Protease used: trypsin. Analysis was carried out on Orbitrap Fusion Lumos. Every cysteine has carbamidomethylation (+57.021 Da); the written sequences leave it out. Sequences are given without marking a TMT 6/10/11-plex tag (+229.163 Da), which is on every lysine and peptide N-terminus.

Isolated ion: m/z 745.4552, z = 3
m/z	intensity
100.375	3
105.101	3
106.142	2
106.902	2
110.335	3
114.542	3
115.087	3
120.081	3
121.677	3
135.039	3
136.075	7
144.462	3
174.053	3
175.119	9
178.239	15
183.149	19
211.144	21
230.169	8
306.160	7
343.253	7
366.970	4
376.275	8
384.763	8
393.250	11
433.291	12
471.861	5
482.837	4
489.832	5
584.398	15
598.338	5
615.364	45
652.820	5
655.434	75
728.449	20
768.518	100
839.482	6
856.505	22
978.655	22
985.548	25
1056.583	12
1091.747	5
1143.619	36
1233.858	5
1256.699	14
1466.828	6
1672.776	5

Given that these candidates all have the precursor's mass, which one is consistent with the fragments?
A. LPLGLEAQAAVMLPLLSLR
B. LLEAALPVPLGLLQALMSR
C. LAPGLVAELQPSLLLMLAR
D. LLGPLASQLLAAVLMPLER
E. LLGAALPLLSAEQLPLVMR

E: LLGAALPLLSAEQLPLVMR. Matched b and y ions: 2 for A, 2 for B, 2 for C, 2 for D and 16 for E.

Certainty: confident
Peak assignments: 175.12 is y1, 183.15 is LP-CO internal, 211.14 is LP internal, 230.17 is tag ion, 306.16 is y2, 343.25 is b1, 584.40 is b4, 598.34 is y5-NH3, 615.36 is y5, 655.43 is b5, 728.45 is y6, 768.52 is b6, 839.48 is y7-NH3, 856.51 is y7, 978.66 is b8, 985.55 is y8, 1056.58 is y9, 1091.75 is b9, 1143.62 is y10, 1256.70 is y11, 1466.83 is y13